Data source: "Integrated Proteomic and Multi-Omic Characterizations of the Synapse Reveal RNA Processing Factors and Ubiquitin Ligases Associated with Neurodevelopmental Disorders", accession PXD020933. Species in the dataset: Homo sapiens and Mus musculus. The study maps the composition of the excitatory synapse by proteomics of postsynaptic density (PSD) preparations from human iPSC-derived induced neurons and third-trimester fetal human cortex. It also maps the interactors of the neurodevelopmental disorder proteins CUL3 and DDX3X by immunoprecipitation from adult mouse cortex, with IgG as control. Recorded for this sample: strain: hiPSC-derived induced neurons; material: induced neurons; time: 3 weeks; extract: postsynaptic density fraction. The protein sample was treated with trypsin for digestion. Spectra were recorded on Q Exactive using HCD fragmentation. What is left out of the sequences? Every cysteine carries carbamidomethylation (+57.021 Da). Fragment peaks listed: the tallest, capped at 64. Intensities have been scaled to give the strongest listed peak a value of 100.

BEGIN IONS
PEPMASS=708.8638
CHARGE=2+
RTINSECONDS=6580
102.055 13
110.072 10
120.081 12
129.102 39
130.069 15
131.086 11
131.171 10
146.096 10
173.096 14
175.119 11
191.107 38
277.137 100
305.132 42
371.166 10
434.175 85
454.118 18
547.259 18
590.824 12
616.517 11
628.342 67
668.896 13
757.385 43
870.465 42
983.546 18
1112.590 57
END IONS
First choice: [+26.0157]-FMELLEPLNER, fair
Precursor neutral mass: 1415.713 Da
Peak annotations:
  102.06 Imm-E
  120.08 Imm-F
  146.10 a1
  175.12 y1
  277.14 a2
  305.13 b2
  434.18 b3
  547.26 b4
  628.34 y5
  757.39 y6
  870.47 y7
  983.55 y8
  1112.59 y9